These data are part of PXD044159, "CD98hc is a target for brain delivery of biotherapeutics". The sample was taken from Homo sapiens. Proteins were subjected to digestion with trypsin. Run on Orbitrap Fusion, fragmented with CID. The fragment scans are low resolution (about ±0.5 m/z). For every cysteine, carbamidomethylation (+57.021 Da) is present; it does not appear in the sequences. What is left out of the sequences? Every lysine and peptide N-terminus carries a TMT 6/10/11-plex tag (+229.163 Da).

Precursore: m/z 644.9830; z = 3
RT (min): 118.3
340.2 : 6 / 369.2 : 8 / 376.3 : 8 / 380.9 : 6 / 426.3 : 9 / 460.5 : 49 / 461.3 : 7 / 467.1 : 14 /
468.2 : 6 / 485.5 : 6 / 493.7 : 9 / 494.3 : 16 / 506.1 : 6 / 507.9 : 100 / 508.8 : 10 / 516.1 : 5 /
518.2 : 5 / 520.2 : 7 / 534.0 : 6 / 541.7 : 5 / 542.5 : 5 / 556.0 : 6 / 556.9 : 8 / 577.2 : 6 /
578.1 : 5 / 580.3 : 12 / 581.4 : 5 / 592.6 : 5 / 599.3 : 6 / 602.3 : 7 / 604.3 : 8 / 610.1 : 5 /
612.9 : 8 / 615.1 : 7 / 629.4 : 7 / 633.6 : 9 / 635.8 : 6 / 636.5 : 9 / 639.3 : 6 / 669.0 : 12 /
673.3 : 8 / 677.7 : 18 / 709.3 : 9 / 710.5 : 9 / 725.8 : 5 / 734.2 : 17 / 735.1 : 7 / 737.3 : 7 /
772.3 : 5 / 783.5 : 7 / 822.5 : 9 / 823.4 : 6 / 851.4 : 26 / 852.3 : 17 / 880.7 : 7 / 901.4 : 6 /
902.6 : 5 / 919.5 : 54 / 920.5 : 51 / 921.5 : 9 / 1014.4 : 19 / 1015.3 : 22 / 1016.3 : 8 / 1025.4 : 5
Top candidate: FEACNYPLELYER (0.99)
Chemical formula: C85[13C]4H130N19[15N]O26S
Matched intensity: 51%
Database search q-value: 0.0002
Protein match: Protein kinase C gamma type (PRKCG, P05129)
Observed mass: 1931.927 Da
Annotation: 507.9 -> b6²⁺ | 919.5 -> y7 | 460.5 -> y7²⁺ | 851.4 -> b5 | 1014.4 -> b6 | 677.7 -> b9²⁺ | 734.2 -> b10²⁺ | 852.3 -> b5 iso1 | 467.1 -> y3 | 580.3 -> y4 | 709.3 -> y5 | 426.3 -> b5²⁺ | 822.5 -> y6 | 369.2 -> b4²⁺ | 612.9 -> b8²⁺ | 737.3 -> b4 | 901.4 -> y7-H2O | 541.7 -> y8²⁺ | 581.4 -> y4 iso1